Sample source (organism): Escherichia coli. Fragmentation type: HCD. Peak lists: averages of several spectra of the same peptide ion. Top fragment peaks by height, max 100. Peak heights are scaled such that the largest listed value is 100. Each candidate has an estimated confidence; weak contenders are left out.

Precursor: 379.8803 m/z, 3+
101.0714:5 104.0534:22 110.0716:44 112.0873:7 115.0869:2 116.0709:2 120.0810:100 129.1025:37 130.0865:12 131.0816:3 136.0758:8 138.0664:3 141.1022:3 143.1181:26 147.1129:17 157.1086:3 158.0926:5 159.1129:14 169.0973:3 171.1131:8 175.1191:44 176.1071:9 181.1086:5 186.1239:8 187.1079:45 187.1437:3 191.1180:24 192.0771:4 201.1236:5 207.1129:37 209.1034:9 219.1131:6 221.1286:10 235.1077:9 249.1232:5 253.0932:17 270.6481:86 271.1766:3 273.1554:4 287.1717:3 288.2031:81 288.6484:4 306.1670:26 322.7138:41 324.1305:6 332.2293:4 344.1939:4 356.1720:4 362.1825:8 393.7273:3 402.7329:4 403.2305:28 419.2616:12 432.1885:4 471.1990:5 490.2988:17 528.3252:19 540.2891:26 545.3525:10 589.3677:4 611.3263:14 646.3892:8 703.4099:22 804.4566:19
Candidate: VSFTGGVASGKK
Reliability: 99%
Modified residues: none
Formula: C50H84N14O16
Theoretical neutral mass: 1136.6190 Da
Bond coverage: 9 of 11
Protein match: Betaine aldehyde dehydrogenase (betB, P17445)
Protein's organism: Escherichia coli
Annotation: 147.11 y1, 332.23 y3, 419.26 y4, 490.30 y5, 589.37 y6, 646.39 y7, 703.41 y8, 804.46 y9, 402.73 y9++, 187.11 b2, 129.10 y1-H2O, 130.09 y1-NH3, 393.73 y9-H2O++, 169.10 b2-H2O, 159.11 a2, 273.16 internal SGK, 344.19 internal ASGK, 120.08 imm F